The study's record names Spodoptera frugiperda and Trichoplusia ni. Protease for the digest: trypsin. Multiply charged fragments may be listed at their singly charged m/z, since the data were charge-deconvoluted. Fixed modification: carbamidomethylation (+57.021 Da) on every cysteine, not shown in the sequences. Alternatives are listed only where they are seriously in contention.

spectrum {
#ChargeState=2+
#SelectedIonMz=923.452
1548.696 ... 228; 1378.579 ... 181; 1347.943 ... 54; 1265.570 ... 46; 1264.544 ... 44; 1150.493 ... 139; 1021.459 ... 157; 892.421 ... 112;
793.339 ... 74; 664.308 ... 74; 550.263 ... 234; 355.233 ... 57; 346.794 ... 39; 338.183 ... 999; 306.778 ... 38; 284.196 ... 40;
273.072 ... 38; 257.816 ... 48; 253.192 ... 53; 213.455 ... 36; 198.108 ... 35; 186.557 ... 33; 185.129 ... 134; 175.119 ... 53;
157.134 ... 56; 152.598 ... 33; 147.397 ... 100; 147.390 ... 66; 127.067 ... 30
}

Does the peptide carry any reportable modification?
Affirmative: deamidation on N14.

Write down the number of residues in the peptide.
It has 16 residues.

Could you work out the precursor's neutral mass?
1844.889 Da = 2 × (m/z − 1.00728).

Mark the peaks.
175.119 y(1) +R
338.183 y(2) +Y
550.263 y(4) +PN[+0.9840]
664.308 y(5) +N
793.339 y(6) +E
892.421 y(7) +V
1021.459 y(8) +E
1150.493 y(9) +E
1264.544 y(10) +N
1378.579 y(11) +N
1548.696 y(13) +GL
185.129 b(2) +AL
355.233 b(4) +LG
157.134 a(2)
284.196 LLG internal

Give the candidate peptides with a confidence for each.
ALLGLNNEEVENPN[+0.9840]YR (secure)

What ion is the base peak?
It is y(2) at m/z 338.183: the last 2 residues (YR), charge 1+.

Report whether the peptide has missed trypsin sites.
Missed cleavages: none.

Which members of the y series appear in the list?
y1, y2, y4, y5, y6, y7, y8, y9, y10, y11 and y13.